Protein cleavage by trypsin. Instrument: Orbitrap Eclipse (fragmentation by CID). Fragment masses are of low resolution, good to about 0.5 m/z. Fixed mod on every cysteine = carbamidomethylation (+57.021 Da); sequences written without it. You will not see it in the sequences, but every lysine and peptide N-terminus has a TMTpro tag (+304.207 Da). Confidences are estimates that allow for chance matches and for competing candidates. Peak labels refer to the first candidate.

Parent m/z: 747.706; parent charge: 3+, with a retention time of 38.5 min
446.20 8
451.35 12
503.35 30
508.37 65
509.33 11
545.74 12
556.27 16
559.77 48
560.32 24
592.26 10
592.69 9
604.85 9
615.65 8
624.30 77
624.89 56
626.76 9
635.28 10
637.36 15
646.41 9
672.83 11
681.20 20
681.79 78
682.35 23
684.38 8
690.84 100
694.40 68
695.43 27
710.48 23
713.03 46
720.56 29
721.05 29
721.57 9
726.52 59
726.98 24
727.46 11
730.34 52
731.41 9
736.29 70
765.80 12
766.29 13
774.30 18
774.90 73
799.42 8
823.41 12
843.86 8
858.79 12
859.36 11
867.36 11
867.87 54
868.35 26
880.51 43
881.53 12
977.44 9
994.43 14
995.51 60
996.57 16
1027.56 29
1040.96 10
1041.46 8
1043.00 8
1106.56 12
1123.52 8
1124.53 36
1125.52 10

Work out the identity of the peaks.
681.79 b10++; 624.30 b9++; 694.40 y4; 508.37 y2; 867.87 b14++; 559.77 b8++; 880.51 y6; 503.35 b7++; 695.43 y4 isotope; 774.30 b12++; 556.27 b3; 637.36 y3; 994.43 y7; 823.41 y5; 881.53 y6 isotope; 451.35 y1; 509.33 y2 isotope; 1123.52 y8; 446.20 b6++; 843.86 y13++

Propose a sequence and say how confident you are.
GGHSTM[+15.9949]NLENGEGEGK
Certainty: firm, 99%

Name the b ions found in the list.
b3, b6, b7, b8, b9, b10, b12 and b14.

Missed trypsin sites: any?
No missed cleavages.